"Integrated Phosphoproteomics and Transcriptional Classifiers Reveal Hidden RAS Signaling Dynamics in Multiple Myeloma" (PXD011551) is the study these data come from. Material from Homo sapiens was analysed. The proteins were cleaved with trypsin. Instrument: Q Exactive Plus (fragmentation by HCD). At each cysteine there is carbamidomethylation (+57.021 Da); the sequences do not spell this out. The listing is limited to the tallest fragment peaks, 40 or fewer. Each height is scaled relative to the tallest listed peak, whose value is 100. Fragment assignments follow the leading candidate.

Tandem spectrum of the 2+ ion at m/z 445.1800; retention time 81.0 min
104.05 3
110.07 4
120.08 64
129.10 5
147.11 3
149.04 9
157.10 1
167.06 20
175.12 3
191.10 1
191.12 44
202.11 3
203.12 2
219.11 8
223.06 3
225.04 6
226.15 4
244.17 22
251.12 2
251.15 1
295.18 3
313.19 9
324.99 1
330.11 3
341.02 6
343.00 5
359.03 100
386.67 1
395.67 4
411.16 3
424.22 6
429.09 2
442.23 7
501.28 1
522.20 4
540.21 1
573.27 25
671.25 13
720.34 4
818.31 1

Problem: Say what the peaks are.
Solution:
y1 +K	147.11
y2 +P	244.17
y3 +S[Phospho]	411.16
y4 +E	540.21
y5 +M	671.25
y6 +F	818.31
b2 +AF	219.11
y1-H2O	129.10
y2-H2O	226.15
y3-H3PO4	313.19
y4-H3PO4	442.23
y4-H2O	522.20
y5-H3PO4	573.27
y6-H3PO4	720.34
a2	191.12
M immonium	104.05
F immonium	120.08

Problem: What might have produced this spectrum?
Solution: AFMES[Phospho]PK 99%

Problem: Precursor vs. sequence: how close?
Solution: The deviation from the calculated m/z of 445.1799 is +0.2 ppm.